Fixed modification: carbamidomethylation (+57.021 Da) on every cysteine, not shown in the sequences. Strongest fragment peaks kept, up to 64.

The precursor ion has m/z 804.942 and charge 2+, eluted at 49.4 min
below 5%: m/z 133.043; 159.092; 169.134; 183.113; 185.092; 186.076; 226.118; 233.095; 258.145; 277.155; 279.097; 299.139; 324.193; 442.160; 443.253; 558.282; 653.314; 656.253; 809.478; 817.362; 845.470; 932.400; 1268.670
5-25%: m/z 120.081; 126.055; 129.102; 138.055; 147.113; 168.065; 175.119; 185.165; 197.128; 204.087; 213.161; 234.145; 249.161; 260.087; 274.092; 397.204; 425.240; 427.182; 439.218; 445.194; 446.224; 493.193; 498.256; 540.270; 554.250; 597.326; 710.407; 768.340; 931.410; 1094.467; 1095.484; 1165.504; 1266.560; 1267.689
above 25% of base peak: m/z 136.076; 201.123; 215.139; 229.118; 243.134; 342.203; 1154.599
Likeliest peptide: LEVIDETVIVTYSK
Confidence in the match: 99%
Matched intensity: 42%
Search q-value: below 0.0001
Protein match: Cation-independent mannose-6-phosphate receptor (Igf2r, Q07113)
Protein's organism: Mus musculus
Order not fixed by the main ion series: L1-E2, D5-T7
Annotated peaks: 147.113 is y1 | 234.145 is y2 | 397.204 is y3 | 498.256 is y4 | 597.326 is y5 | 710.407 is y6 | 809.478 is y7 | 1154.599 is y10 | 1267.689 is y11 | 243.134 is b2 | 342.203 is b3 | 129.102 is y1-H2O | 324.193 is b3-H2O | 215.139 is a2 | 443.253 is internal ETVI | 445.194 is internal DETV | 136.076 is immonium Y

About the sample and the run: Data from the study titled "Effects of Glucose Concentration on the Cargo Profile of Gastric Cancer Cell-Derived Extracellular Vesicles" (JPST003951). Derived from Mus musculus. The study asks how glucose availability shapes the cargo of extracellular vesicles released by gastric cancer cells. GAN-KP mouse gastric cancer cells were cultured in normal glucose, high glucose or long-term high glucose (a model of chronic diabetes), and EVs from the conditioned media were profiled by proteomics and transcriptomics. Recorded for this sample: strain: GAN-KP gastric cancer cells; material: extracellular vesicles from conditioned medium. Enzymatic digestion was performed using trypsin. Spectrometer: Q Exactive.